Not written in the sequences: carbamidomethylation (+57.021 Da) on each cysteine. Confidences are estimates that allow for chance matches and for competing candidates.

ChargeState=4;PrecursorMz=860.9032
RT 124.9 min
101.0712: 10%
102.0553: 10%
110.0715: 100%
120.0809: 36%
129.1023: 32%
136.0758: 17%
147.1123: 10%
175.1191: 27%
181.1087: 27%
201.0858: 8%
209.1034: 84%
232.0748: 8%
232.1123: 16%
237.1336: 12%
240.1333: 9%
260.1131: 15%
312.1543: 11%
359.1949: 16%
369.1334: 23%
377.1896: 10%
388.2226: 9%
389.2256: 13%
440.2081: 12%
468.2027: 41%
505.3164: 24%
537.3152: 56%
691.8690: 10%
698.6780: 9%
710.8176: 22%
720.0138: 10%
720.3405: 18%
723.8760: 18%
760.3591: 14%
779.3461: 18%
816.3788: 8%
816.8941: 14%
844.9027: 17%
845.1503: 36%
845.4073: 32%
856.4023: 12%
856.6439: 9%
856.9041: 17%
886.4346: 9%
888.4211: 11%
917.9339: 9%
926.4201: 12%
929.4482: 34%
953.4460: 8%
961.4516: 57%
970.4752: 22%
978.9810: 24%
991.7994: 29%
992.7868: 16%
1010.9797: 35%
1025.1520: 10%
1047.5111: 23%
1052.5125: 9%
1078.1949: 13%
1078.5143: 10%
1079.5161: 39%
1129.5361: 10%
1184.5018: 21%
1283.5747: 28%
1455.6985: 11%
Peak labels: 175.1191 = y1, 537.3152 = y9++, 723.8760 = y12++, 816.8941 = y14++, 917.9339 = y16++, 961.4516 = y17++, 1010.9797 = y18++, 1079.5161 = y19++, 720.0138 = y19+++, 991.7994 = y26+++, 209.1034 = b2, 369.1334 = b3, 468.2027 = b4, 779.3461 = b7, 926.4201 = b8, 1184.5018 = b10, 1283.5747 = b11, 710.8176 = b12++, 760.3591 = b13++, 505.3164 = y9-CH4SO++, 691.8690 = y12-CH4SO++, 929.4482 = y17-CH4SO++, 978.9810 = y18-CH4SO++, 1047.5111 = y19-CH4SO++, 181.1087 = a2, 440.2081 = a4, 844.9027 = precursor-CH4SO++++, 856.4023 = precursor-H2O++++, 856.6439 = precursor-NH3++++, 232.0748 = AC internal, 237.1336 = VH internal, 312.1543 = PVD internal, 102.0553 = E immonium, 110.0715 = H immonium, 120.0809 = F immonium, 845.1503 = precursor-CH4SO++++ 13C, 845.4073 = precursor-CH4SO++++ 13C2
Proposed peptide: HACVPVDFEEVHVSSN[+0.9840]ADEEDIRNAIM[+15.9949]AIR
Est. probability: 85%
Could also be: something unlisted [15%]
Modifications: deamidation on N16 and oxidation on M27
Monoisotopic mass: 3439.5773 Da
Matched intensity: 74%
Cleavages seen: 14 of 29
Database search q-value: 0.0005
From protein: Isocitrate dehydrogenase [NAD] subunit gamma 1, mitochondrial (Idh3g, P70404)
Residues: 79-108
Precursor neutral mass: 3439.584 Da

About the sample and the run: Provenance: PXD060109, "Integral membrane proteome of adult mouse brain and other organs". The sample material stems from Mus musculus. Sample conditions: genotype: wild type; material: forebrain; extract: integral membrane fraction (carbonate-extracted); time: adult. Protease for the digest: trypsin.